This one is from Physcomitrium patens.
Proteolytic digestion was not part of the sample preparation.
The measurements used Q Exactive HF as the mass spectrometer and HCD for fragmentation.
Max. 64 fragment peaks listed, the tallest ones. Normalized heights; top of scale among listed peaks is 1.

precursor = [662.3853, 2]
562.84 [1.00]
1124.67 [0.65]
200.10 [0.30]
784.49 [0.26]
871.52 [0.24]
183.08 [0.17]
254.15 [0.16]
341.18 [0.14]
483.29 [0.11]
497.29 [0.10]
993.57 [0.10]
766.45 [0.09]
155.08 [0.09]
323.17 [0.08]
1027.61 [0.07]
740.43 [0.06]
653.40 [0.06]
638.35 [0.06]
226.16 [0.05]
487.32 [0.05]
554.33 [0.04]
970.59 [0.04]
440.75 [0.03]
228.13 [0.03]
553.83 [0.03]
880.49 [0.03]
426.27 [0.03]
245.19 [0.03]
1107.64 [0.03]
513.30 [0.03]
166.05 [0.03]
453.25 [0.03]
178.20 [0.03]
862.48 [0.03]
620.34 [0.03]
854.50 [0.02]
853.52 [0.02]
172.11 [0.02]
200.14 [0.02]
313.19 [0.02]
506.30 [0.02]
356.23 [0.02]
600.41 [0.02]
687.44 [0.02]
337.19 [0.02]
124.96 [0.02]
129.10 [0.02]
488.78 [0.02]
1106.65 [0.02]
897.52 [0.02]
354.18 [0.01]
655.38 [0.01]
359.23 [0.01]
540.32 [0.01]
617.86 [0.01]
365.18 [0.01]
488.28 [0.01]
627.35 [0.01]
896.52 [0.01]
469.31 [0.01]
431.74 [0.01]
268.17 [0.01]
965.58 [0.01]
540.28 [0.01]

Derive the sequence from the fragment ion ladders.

From precursor m/z 662.3853 and charge 2+, the neutral mass comes to 1322.756 Da.

y ladder, read from the C-terminal end, beginning with water plus a proton (19.018):
y2 245.19: +226.17 = a gap consistent with L/I + L/I
y3 359.23: +114.04 = N
y4 487.32: +128.09 = K
y5 600.41: +113.09 = L/I
y6 687.44: +87.03 = S
y7 784.49: +97.05 = P
y8 871.52: +87.03 = S
y9 970.59: +99.07 = V
y10 1027.61: +57.02 = G
y11 1124.67: +97.06 = P
MH+ exceeds the last y ion by 199.09, corresponding to a gap (could be A + Q, in either order)

b series, N-terminal residue first, counted from a proton (1.007):
b2 200.10: +199.09 = a gap (could be A + Q, in either order)
b4 354.18: +154.08 = a gap (could be G + P, in either order)
b5 453.25: +99.07 = V
b6 540.28: +87.03 = S

Putting the steps together: <gap 199.09>PGVSPSLKN<gap 226.17>. This is not a full sequence. I and L are not distinguished.

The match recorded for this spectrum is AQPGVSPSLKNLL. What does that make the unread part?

AQ weighs 199.096, for the gap of 199.09.
LL weighs 226.168, for the gap of 226.17.
Whole peptide: calculated 1322.756 Da, measured 1322.756.

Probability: 99%
Assigned peaks:
155.08: int(PG)
172.11: a2
183.08: b2-NH3
200.10: b2
200.14: int(NL-CO)
228.13: int(NL)
245.19: y2
254.15: int(PGV)
341.18: int(PGVS)
354.18: b4
356.23: int(LKN)
359.23: y3
426.27: int(PSLK)
453.25: b5
469.31: y4-H2O
487.32: y4
540.28: b6
553.83: y11-H2O²⁺
554.33: y11-NH3²⁺
562.84: y11²⁺
600.41: y5
617.86: y12-H2O²⁺
653.40: int(PSLKNL)
687.44: y6
784.49: y7
853.52: y8-H2O
854.50: y8-NH3
871.52: y8
970.59: y9
1027.61: y10
1106.65: y11-H2O
1107.64: y11-NH3
1124.67: y11